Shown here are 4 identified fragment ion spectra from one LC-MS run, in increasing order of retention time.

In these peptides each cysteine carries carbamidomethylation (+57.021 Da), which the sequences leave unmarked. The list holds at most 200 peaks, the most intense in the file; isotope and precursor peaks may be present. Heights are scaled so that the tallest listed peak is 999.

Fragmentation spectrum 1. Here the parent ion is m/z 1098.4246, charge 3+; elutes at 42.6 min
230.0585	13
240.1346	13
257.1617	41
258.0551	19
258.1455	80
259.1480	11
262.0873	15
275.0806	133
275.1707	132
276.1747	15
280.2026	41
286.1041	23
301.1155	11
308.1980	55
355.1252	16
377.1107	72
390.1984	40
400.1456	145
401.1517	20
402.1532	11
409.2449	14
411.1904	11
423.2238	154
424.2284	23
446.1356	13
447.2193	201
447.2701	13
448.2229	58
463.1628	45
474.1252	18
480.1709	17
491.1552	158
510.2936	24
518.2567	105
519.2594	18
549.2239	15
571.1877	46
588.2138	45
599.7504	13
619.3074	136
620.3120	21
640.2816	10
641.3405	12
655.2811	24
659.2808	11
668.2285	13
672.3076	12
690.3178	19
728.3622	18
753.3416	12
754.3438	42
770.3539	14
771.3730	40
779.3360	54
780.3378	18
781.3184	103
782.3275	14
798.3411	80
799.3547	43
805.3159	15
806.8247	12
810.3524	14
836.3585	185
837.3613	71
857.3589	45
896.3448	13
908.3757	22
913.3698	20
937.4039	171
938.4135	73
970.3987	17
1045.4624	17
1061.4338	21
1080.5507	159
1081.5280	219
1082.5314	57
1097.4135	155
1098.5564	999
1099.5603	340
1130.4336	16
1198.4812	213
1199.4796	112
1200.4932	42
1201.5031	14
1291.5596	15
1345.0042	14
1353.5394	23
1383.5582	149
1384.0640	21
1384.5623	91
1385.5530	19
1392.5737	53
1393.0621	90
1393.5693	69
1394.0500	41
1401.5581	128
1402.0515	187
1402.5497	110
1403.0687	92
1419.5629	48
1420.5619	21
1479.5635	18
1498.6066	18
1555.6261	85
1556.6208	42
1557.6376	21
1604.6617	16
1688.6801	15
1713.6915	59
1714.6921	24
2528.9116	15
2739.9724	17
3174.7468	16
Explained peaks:
ion	m/z
y2	275.1707
y3	390.1984
y4	447.2193
y5	518.2567
y6	619.3074
y7	779.3360
y8	836.3585
y9	937.4039
y10^2	549.2239
y11	1198.4812
y11^2	599.7504
y13	1383.5582
y14	1498.6066
y15	1555.6261
y17	1713.6915
y17^2	857.3589
y27^2	1401.5581
b3	377.1107
b4	491.1552
b5	588.2138
b7	798.3411
b8	913.3698
b9	970.3987
b10	1130.4336
y2-18	257.1617
y2-17	258.1455
y27-18^2	1392.5737
b4-17	474.1252
b5-17	571.1877
b6-17	668.2285
b7-17	781.3184
b8-17	896.3448
a4	463.1628
a7	770.3539
internal TC	262.0873
internal CN	275.0806
internal DGQ	301.1155
internal PPI	308.1980
internal PPID	423.2238
y2-17 M+1	259.1480
y2 M+1	276.1747
internal PPID M+1	424.2284
y4 M+1	448.2229
y5 M+1	519.2594
y6 M+1	620.3120
y7 M+1	780.3378
b7-17 M+1	782.3275
y8 M+1	837.3613
y9 M+1	938.4135
y11 M+1	1199.4796
y11 M+2	1200.4932
y11 M+3	1201.5031
y13 M+1	1384.5623
y27^2 M+1	1402.0515
y27^2 M+2	1402.5497
y15 M+1	1556.6208
y15 M+2	1557.6376
y17 M+1	1714.6921
Match: TDCNPPIDGCSTCTGTGDGQTCTGCTAGDQK via the M+1 peak
Estimated probability: 99%
Alternatives: nothing close
Explained intensity: 55%; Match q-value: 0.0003; Neutral mass: 3292.252 Da (M+1 peak)

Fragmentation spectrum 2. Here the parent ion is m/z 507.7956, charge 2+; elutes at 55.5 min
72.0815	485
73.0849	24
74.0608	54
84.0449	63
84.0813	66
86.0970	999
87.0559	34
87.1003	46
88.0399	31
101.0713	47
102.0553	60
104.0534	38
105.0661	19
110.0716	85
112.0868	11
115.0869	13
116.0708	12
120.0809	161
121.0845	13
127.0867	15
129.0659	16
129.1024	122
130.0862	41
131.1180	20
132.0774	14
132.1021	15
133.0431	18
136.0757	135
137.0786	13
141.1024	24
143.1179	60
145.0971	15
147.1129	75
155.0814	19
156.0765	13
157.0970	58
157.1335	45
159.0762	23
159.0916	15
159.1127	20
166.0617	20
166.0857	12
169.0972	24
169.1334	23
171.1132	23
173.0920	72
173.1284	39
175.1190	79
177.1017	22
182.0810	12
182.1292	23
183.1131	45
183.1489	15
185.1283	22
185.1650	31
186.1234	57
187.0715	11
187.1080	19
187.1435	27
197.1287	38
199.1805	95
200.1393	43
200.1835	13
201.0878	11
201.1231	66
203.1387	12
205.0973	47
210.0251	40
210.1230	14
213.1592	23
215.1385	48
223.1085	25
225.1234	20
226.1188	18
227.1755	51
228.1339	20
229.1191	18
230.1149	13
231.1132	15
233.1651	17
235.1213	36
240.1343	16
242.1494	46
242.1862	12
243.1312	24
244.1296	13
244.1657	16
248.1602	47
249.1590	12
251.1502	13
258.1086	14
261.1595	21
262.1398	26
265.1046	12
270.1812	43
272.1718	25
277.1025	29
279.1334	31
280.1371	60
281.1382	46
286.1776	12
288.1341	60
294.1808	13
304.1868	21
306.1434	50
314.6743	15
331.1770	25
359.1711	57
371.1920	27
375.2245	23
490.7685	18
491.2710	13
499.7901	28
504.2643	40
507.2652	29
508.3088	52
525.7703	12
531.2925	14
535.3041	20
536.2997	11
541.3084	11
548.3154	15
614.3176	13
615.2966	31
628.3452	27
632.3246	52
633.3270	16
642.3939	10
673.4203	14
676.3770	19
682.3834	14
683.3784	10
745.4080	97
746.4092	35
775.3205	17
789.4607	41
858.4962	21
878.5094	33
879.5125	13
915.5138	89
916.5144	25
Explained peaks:
ion	m/z
y1	147.1129
y2	262.1398
y3	375.2245
y4	504.2643
y5	632.3246
y6	745.4080
y7	858.4962
y8	915.5138
b2	157.0970
b3	270.1812
y1-17	130.0862
y2-18	244.1296
y5-18	614.3176
y5-17	615.2966
a2	129.1024
a3	242.1862
internal GI-28	143.1179
internal GI	171.1132
internal II-28	199.1805
internal ID-28	201.1231
internal II	227.1755
internal ID	229.1191
internal QE-28	230.1149
internal IQ	242.1494
internal QE	258.1086
internal IQE	371.1920
V immonium	72.0815
E-18 immonium	84.0449
K-17 immonium	84.0813
L/I immonium	86.0970
D immonium	88.0399
Q immonium	101.0713
E immonium	102.0553
V immonium M+1	73.0849
L/I immonium M+1	87.1003
internal II-28 M+1	200.1835
y5 M+1	633.3270
y6 M+1	746.4092
y8 M+1	916.5144
Match: VGIIQEIDK
Estimated probability: 99%
Alternatives: nothing close
Explained intensity: 52%; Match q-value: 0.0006; Neutral mass: 1013.577 Da

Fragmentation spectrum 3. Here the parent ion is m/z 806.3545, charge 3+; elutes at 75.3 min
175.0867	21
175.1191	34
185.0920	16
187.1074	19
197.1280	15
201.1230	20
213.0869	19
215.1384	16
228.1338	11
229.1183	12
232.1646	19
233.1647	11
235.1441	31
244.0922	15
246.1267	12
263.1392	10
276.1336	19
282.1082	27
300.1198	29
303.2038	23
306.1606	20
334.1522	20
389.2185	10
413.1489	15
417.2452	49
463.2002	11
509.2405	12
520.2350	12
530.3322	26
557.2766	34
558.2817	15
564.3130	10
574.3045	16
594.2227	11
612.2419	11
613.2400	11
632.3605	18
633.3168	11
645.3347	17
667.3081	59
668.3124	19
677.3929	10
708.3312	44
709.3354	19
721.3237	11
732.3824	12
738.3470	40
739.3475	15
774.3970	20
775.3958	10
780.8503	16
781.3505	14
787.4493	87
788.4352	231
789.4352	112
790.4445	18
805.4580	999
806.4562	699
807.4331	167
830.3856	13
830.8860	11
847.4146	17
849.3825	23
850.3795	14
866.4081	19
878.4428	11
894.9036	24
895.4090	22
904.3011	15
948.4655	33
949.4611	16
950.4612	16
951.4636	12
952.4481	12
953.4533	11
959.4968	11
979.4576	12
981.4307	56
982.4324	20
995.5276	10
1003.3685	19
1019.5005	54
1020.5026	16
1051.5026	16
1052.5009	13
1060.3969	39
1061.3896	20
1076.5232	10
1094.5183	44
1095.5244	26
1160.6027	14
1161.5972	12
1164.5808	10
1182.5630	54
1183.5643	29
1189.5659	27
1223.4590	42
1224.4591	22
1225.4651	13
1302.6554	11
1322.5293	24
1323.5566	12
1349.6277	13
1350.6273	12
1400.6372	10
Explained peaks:
ion	m/z
y4	509.2405
y6	667.3081
y6^2	334.1522
y7	738.3470
y8	866.4081
y9	981.4307
y10	1094.5183
b5	613.2400
b7	904.3011
b8	1003.3685
b9	1060.3969
b10	1223.4590
b10^2	612.2419
b11	1322.5293
y7-17	721.3237
y8-17	849.3825
y10-18	1076.5232
a2	187.1074
y6 M+1	668.3124
y7 M+1	739.3475
y8-17 M+1	850.3795
y9 M+1	982.4324
y10 M+1	1095.5244
b10 M+1	1224.4591
b10 M+2	1225.4651
Match: DVCTHCMVGYVLDQAGTCTTK via the M+1 peak
Estimated probability: 99%
Alternatives: nothing close
Explained intensity: 14%; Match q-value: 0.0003; Neutral mass: 2416.042 Da (M+1 peak)

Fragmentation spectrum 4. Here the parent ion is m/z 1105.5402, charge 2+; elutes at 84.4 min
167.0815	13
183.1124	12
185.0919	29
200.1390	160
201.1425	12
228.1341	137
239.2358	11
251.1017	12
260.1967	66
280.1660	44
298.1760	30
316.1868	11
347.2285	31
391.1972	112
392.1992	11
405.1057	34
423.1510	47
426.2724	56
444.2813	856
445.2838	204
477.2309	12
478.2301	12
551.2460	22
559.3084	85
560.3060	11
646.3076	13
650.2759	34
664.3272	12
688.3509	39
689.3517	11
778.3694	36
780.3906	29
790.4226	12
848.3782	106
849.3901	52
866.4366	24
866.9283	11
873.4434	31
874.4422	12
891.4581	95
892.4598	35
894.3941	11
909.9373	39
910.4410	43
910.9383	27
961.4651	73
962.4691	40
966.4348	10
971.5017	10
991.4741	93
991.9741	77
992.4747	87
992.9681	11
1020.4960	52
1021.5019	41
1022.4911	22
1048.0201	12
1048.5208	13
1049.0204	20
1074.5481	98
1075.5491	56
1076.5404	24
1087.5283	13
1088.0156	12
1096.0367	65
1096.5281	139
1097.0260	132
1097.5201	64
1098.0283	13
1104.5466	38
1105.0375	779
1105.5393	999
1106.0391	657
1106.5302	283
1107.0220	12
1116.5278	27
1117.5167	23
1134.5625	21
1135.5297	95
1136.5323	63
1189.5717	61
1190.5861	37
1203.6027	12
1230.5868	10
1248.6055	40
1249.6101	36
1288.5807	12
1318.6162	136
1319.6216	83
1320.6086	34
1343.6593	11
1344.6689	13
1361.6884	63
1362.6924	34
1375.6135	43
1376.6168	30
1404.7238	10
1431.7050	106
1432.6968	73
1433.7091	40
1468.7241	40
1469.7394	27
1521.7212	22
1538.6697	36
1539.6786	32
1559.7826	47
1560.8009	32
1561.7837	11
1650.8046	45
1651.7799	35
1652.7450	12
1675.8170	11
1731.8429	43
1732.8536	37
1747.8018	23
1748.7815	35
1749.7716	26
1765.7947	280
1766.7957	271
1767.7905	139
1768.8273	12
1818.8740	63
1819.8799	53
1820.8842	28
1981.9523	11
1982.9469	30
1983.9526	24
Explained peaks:
ion	m/z
y2	260.1967
y3	347.2285
y4	444.2813
y5	559.3084
y6	688.3509
y7	848.3782
y8	961.4651
y9	1074.5481
y10	1189.5717
y11	1318.6162
y12	1431.7050
y13	1559.7826
y15	1731.8429
y15^2	866.4366
y16	1818.8740
y16^2	909.9373
y17	1981.9523
y17^2	991.4741
y18^2	1048.0201
b2	228.1341
b3	391.1972
b6	650.2759
b7	778.3694
b8	891.4581
b9	1020.4960
b10	1135.5297
b11	1248.6055
b12	1361.6884
b13	1521.7212
b15	1765.7947
y4-18	426.2724
b8-18	873.4434
b10-18	1117.5167
b11-18	1230.5868
b12-17	1344.6689
b15-18	1747.8018
b15-17	1748.7815
b17-18^2	966.4348
a2	200.1390
parent-18^2	1096.0367
parent-17^2	1096.5281
parent^2	1105.0375
internal PS-18	167.0815
internal PS	185.0919
internal YS	251.1017
internal PSI-18	280.1660
internal PSI	298.1760
internal CED	405.1057
internal YSGD	423.1510
a2 M+1	201.1425
b3 M+1	392.1992
y4 M+1	445.2838
y6 M+1	689.3517
b8-18 M+1	874.4422
b8 M+1	892.4598
y16^2 M+1	910.4410
y16^2 M+2	910.9383
y8 M+1	962.4691
y17^2 M+1	991.9741
y17^2 M+2	992.4747
y17^2 M+3	992.9681
b9 M+1	1021.5019
y18^2 M+1	1048.5208
y18^2 M+2	1049.0204
y9 M+1	1075.5491
parent-17^2 M+1	1097.0260
parent-17^2 M+2	1097.5201
parent-17^2 M+3	1098.0283
parent^2 M+1	1105.5393
parent^2 M+2	1106.0391
b10 M+1	1136.5323
b11 M+1	1249.6101
y11 M+1	1319.6216
b12 M+1	1362.6924
y12 M+1	1432.6968
y12 M+2	1433.7091
y15 M+1	1732.8536
b15-17 M+1	1749.7716
b15 M+1	1766.7957
b15 M+2	1767.7905
y16 M+1	1819.8799
y16 M+2	1820.8842
y17 M+1	1982.9469
y17 M+2	1983.9526
Match: NLYSGDKIEDLLCEDPSIK via the M+1 peak
Estimated probability: 99%
Alternatives: nothing close
Explained intensity: 87%; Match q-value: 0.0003; Neutral mass: 2209.066 Da (M+1 peak)

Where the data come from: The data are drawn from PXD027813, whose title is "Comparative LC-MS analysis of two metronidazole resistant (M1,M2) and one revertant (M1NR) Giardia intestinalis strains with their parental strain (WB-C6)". Sampled organism(s): Giardia lamblia ATCC 50803. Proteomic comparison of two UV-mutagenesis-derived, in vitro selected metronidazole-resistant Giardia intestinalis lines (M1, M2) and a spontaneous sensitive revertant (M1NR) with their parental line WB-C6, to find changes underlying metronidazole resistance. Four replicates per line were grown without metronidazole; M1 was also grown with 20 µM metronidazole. Trophozoites grown to 80% confluence in TYI-S-33, PBS-washed pellets lysed in octyl glucopyranoside/6 M urea, reduced, alkylated, on-filter trypsin digest; label-free 150 min C18 reversed-phase gradient on Q Exactive Plus Orbitrap. Digestion was done with trypsin. Fragmentation by HCD; spectra measured on Q Exactive Plus.